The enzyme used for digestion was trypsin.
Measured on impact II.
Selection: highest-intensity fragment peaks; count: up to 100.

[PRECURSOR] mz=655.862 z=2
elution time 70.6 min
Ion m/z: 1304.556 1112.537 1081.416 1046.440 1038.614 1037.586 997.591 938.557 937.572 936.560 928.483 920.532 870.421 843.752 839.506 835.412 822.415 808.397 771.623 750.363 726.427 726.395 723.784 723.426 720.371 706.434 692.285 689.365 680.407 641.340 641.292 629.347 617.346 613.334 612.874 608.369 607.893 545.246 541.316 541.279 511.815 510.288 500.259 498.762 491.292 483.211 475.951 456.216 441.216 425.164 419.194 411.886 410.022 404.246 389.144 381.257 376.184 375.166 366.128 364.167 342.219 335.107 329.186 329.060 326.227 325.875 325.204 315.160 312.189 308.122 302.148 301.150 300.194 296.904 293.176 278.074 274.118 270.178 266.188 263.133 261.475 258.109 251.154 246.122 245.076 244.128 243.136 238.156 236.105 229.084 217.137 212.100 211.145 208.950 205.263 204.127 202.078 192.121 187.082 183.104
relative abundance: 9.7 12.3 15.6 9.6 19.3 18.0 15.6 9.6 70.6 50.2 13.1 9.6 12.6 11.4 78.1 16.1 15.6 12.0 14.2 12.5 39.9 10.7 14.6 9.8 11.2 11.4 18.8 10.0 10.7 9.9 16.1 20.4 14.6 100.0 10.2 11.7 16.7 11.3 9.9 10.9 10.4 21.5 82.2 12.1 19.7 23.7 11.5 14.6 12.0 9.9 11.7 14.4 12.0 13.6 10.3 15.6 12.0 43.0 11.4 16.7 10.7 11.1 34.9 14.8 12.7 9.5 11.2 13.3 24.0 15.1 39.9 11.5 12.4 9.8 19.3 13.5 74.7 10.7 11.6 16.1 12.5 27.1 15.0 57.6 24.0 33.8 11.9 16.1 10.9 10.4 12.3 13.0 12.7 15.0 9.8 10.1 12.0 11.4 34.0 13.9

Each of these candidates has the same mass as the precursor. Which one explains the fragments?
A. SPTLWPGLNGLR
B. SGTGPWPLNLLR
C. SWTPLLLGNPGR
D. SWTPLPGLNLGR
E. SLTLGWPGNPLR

(C)
Ion matches (b and y): 1 for A, 0 for B, 7 for C, 5 for D and 0 for E.

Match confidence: firm, 99%
Matched peaks:
613.33 y6
500.26 y5
839.51 y8
274.12 b2
246.12 a2
936.56 y9
375.17 b3
726.43 y7
312.19 int. TPL